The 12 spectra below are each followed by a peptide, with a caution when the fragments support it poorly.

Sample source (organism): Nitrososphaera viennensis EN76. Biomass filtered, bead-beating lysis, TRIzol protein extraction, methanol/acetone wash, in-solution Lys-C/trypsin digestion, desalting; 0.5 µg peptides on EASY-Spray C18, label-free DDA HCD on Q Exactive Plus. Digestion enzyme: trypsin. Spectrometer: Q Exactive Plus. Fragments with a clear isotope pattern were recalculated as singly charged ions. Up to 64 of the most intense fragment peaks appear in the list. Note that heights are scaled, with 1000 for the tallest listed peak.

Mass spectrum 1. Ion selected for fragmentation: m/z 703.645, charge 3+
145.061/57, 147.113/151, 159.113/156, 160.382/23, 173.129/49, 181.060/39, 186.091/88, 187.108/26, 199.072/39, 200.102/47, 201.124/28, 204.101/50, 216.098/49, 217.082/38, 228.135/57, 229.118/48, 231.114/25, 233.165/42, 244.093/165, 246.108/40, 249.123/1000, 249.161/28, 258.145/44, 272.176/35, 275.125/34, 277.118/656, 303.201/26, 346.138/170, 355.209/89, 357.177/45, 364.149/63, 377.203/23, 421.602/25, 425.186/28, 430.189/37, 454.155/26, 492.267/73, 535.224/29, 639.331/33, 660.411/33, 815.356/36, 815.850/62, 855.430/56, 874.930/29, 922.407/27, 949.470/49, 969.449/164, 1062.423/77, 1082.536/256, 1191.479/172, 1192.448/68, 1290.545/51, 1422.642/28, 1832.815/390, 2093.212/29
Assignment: FESVQDLVEHC[Carbamidomethyl]MEQTEK - 0.90
Molecular formula: C88H137N23O33S2
Bond coverage: 6 of 16
Peak annotations:
y1 147.113
y3 377.203
y9 1191.479
y10 1290.545
y15 1832.815
b2 277.118
b3 364.149
y2-H2O 258.145
y13-NH3++ 815.356
b3-H2O 346.138
a2 249.123
internal SV-CO 159.113
internal SV 187.108
internal ES-H2O 199.072
internal DL-CO 201.124
internal QD-CO 216.098
internal ES 217.082
internal VQ 228.135
internal DL 229.118
internal QD 244.093
internal QDL 357.177
y13-NH3++ isotope 815.850

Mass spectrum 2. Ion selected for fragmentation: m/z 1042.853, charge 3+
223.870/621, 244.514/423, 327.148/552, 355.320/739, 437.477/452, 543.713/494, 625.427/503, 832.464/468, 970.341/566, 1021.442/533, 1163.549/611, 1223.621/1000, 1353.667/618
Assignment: GFGSDRGFGGPKPVETGKEYEVQISEISR - 0.60; something unlisted - 0.40
Peak annotations:
y7 832.464
y10 1223.621
b12 1163.549

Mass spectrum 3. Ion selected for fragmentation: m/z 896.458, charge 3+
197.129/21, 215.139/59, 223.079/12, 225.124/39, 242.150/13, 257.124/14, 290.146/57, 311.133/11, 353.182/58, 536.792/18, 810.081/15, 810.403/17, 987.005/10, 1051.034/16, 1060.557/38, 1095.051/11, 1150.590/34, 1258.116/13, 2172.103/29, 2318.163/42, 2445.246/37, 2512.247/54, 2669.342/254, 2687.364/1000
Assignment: ELQQAENITTTTREEAALIREDR - 0.60; something unlisted - 0.40
Peak annotations:
y2 290.146
y9++ 536.792
y19++ 1095.051
y21 2445.246
y18-NH3++ 1051.034
y19-NH3 2172.103
y20-NH3++ 1150.590
b2-H2O 225.124
b3-H2O 353.182
a2 215.139
precursor 2687.364

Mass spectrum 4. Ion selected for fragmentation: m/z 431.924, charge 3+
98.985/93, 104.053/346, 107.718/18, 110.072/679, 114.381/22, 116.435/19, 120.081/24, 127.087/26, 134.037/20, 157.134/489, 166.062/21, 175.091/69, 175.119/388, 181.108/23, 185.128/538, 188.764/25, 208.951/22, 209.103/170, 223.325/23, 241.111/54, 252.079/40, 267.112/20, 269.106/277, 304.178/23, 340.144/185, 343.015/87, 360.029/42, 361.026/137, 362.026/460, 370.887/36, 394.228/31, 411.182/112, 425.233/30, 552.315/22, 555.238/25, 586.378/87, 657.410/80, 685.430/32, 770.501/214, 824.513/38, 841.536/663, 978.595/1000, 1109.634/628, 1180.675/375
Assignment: LAMHAIAAAIRR - 0.99
Molecular formula: C56H100N20O13S
Bond coverage: 8 of 11
Peak annotations:
y1 175.119
y5 586.378
y6 657.410
y7 770.501
y8 841.536
y9 978.595
y10 1109.634
y11 1180.675
y11+++ 394.228
b2 185.128
y8-NH3 824.513
a2 157.134
internal HA-CO 181.108
internal HA 209.103
internal MH-CO 241.111
internal MH 269.106
internal AMH 340.144
internal AMHA 411.182
imm(M) 104.053
imm(H) 110.072

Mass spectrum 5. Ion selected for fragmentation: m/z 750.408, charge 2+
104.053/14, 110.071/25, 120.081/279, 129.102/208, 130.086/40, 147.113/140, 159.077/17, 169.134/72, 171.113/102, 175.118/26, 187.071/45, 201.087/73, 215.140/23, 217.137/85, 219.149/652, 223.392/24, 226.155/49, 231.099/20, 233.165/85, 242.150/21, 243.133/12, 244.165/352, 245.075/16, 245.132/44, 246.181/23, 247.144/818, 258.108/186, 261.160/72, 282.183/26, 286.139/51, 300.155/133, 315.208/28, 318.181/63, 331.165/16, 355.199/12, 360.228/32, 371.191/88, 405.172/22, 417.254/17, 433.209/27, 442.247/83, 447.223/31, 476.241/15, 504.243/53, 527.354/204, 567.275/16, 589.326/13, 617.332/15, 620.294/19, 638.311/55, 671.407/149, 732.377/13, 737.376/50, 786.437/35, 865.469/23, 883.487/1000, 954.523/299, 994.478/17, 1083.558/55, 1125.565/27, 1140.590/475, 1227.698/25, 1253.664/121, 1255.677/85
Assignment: VFIGEAPDGSPLAVK - 0.99
Molecular formula: C69H110N16O21
Bond coverage: 10 of 14
Peak annotations:
y1 147.113
y2 246.181
y5 527.354
y7 671.407
y8 786.437
y9 883.487
y9++ 442.247
y10 954.523
y11 1083.558
y12 1140.590
y13 1253.664
b2 247.144
b3 360.228
b4 417.254
b6 617.332
y1-H2O 129.102
y1-NH3 130.086
y9-H2O 865.469
a2 219.149
internal GE-CO 159.077
internal IG 171.113
internal GE 187.071
internal EA 201.087
internal FI-CO 233.165
internal GEA 258.108
internal FI 261.160
internal PLA 282.183
internal IGE 300.155
internal FIG 318.181
internal GSPL 355.199
internal IGEA 371.191
internal FIGE 447.223
internal PDGSPL 567.275
imm(F) 120.081

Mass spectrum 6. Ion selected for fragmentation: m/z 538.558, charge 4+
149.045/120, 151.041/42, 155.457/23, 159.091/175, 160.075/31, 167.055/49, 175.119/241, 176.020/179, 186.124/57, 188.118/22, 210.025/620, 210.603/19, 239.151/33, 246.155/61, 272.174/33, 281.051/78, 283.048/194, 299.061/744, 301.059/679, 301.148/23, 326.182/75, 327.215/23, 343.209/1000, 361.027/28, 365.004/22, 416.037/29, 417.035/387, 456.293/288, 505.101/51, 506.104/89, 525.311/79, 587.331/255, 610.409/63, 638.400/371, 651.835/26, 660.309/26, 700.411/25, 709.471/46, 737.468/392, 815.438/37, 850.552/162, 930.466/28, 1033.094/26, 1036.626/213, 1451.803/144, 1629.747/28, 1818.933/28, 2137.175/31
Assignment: VRAPTLVLWGKDDIMIPAR - 0.99
Molecular formula: C98H163N27O25S
Bond coverage: 14 of 18
Peak annotations:
y1 175.119
y2 246.155
y3 343.209
y4 456.293
y5 587.331
y6 700.411
y7 815.438
y8 930.466
b3 327.215
b5 525.311
b6 638.400
b7 737.468
b8 850.552
b9 1036.626
b13 1451.803
y3-NH3 326.182
b2-NH3 239.151
a7 709.471
internal GK 186.124
imm(W) 159.091

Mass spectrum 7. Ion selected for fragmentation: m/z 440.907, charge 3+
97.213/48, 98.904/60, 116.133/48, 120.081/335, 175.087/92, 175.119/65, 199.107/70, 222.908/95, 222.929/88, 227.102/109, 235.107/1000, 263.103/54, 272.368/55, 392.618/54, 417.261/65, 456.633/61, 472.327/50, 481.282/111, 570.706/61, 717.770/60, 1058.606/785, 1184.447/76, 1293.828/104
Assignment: DFPEIGRFALR - 0.90
Molecular formula: C61H93N17O16
Bond coverage: 3 of 10
Peak annotations:
y1 175.119
y8++ 481.282
y9 1058.606
b2 263.103
a2 235.107
internal PE-CO 199.107
internal PE 227.102
imm(F) 120.081

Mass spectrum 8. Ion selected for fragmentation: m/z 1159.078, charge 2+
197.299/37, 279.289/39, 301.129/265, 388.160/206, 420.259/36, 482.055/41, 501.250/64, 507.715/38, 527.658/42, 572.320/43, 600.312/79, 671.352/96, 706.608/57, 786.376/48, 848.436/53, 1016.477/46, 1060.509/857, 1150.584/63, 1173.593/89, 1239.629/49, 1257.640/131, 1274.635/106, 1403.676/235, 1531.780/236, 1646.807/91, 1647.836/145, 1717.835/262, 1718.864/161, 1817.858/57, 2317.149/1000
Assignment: YHSLVADKETIPDC[Carbamidomethyl]LEVTAR - 0.99
Molecular formula: C100H161N27O34S
Bond coverage: 11 of 19
Peak annotations:
y7 848.436
y9 1060.509
y10 1173.593
y11 1274.635
y12 1403.676
y13 1531.780
y14 1646.807
y15 1717.835
b2 301.129
b3 388.160
b4 501.250
b5 600.312
b6 671.352
b7 786.376
b11 1257.640
b11-H2O 1239.629
a5 572.320
precursor 2317.149

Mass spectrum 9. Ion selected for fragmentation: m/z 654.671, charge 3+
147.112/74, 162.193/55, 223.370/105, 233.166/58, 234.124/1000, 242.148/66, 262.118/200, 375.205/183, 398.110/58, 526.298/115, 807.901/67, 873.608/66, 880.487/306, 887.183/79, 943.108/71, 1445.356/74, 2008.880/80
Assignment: NFIQTYDSLPEKHEIK - 0.90
Molecular formula: C89H136N22O28
Bond coverage: 5 of 15
Peak annotations:
y1 147.112
y4 526.298
y7 880.487
b2 262.118
b3 375.205
a2 234.124
internal IQ 242.148

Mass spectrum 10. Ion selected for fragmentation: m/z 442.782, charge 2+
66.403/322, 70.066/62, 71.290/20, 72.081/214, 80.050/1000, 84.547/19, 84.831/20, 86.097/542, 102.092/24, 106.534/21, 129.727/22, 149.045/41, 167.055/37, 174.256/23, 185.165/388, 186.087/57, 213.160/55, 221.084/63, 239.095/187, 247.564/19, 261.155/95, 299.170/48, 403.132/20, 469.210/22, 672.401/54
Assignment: LVANILNK - 0.90
Molecular formula: C40H73N11O11
Bond coverage: 2 of 7
Peak annotations:
y2 261.155
y6 672.401
b2 213.160
a2 185.165
internal ANI 299.170
imm(V) 72.081
imm(L/I) 86.097

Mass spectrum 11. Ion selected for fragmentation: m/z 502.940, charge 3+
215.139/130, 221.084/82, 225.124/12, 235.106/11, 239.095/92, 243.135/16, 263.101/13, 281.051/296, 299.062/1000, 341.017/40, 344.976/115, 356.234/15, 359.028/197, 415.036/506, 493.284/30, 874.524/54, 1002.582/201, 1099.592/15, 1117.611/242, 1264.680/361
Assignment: ELFDQYGIRIPR - 0.90
Molecular formula: C69H107N19O19
Bond coverage: 5 of 11
Peak annotations:
y6++ 356.234
y7 874.524
y8 1002.582
y9 1117.611
y10 1264.680
b2 243.135
y8-NH3++ 493.284
y9-H2O 1099.592
b2-H2O 225.124
a2 215.139

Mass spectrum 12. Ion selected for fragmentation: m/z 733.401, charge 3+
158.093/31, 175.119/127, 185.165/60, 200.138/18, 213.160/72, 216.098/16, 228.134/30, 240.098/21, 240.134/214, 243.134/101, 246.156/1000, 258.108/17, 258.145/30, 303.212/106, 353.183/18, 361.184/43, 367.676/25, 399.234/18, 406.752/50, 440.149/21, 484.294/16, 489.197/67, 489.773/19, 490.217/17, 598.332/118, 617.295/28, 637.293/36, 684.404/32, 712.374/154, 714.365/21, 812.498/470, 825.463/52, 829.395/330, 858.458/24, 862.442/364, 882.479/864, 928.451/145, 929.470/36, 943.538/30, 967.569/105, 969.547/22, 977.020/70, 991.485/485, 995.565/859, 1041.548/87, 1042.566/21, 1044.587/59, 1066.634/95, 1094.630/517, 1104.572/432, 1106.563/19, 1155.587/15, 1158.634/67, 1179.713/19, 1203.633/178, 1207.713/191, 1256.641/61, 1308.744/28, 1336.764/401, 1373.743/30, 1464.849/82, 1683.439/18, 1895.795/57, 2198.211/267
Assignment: NLRVDNIGIVLEKPFEDAR - 0.99
Molecular formula: C97H160N28O30
Bond coverage: 16 of 18
Peak annotations:
y1 175.119
y2 246.156
y3 361.184
y5 637.293
y6++ 367.676
y7 862.442
y8 991.485
y9 1104.572
y10 1203.633
y12 1373.743
y15++ 858.458
y18++ 1042.566
b2 228.134
b5 598.332
b6 712.374
b7 825.463
b8 882.479
b9 995.565
b10 1094.630
b11 1207.713
b12 1336.764
b13 1464.849
b17++ 977.020
y1-NH3 158.093
b9-NH3++ 489.773
a2 200.138
a9 967.569
a10 1066.634
internal IV-CO 185.165
internal IV 213.160
internal EK-H2O 240.134
internal LE 243.134
internal EK 258.145
internal PFED 489.197